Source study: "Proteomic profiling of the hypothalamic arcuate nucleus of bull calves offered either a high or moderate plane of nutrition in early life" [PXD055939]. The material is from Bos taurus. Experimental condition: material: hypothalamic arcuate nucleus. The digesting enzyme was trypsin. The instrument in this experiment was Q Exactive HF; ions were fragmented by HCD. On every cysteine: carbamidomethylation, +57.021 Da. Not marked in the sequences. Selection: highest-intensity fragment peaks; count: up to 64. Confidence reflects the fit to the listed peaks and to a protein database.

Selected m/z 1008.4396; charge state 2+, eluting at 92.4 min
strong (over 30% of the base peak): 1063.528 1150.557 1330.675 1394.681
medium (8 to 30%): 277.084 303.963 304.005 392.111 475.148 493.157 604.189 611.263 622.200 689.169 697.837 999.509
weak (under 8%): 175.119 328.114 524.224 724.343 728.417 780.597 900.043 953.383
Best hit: M(ox)EDTEPFSPELLSAMM(ox)R
Confidence: 55%
Competing matches: M(ox)EDTEPFSPELLSAM(ox)MR - 45%
The fragments leave the site open.
Organism: Bos taurus
Matched peaks under the best match: y1 = 175.12; y4 = 524.22; y5 = 611.26; y6 = 724.34; y9 = 1063.53; y10 = 1150.56; y12 = 1394.68; y12 2+ = 697.84; b2 = 277.08; b3 = 392.11; b4 = 493.16; b5 = 622.20; y12-CH4SO = 1330.68; b3-CH4SO = 328.11; b4-H2O = 475.15; b5-H2O = 604.19